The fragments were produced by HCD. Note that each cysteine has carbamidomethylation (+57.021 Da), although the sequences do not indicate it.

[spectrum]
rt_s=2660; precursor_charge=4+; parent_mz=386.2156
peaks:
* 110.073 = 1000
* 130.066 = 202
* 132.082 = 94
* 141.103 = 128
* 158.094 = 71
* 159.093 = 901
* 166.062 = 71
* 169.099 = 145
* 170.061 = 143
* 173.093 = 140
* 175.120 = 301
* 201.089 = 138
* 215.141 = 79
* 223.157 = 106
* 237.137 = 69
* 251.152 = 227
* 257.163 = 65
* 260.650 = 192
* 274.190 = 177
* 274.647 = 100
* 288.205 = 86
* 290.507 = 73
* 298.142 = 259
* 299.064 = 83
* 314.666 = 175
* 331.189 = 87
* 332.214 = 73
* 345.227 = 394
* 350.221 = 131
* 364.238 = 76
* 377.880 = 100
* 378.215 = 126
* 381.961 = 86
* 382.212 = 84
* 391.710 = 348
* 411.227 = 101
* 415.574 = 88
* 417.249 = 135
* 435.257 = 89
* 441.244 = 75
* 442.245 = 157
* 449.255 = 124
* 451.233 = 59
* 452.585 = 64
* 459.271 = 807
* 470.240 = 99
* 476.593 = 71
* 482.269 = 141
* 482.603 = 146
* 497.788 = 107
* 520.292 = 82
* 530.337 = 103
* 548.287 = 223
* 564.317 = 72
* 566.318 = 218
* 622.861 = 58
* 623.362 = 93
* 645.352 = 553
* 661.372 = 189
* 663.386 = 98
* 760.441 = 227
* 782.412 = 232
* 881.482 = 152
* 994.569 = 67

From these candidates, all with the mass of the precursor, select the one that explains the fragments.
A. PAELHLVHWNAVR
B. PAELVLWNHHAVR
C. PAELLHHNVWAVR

Pick A, PAELHLVHWNAVR. b and y ions matched: 25 for A, 11 for B and 15 for C.

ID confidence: high
What each peak is: Imm-H (110.073), a2 (141.103), y1-NH3 (158.094), Imm-W (159.093), b2 (169.099), int AE-CO (173.093), y1 (175.120), int AE (201.089), int LH-CO (223.157), int VH (237.137), int LH (251.152), y2-NH3 (257.163), y2 (274.190), b5^2 (274.647), b3 (298.142), y5-NH3^2 (314.666), b6^2 (331.189), y3 (345.227), int HLV (350.221), int LHL (364.238), y9^3 (377.880), y9^3+i (378.215), precursor-NH3^4 (381.961), precursor-NH3^4+i (382.212), y6^2 (391.710), b4 (411.227), y10^3 (415.574), y7^2 (441.244), y4-NH3 (442.245), b8^2 (449.255), int AELH (451.233), y4 (459.271), y12^3 (482.269), y12^3+i (482.603), y8^2 (497.788), a5 (520.292), b5 (548.287), y9^2 (566.318), y10^2 (622.861), y5 (645.352), b6 (661.372), b7 (760.441), y6 (782.412), y7 (881.482), y8 (994.569)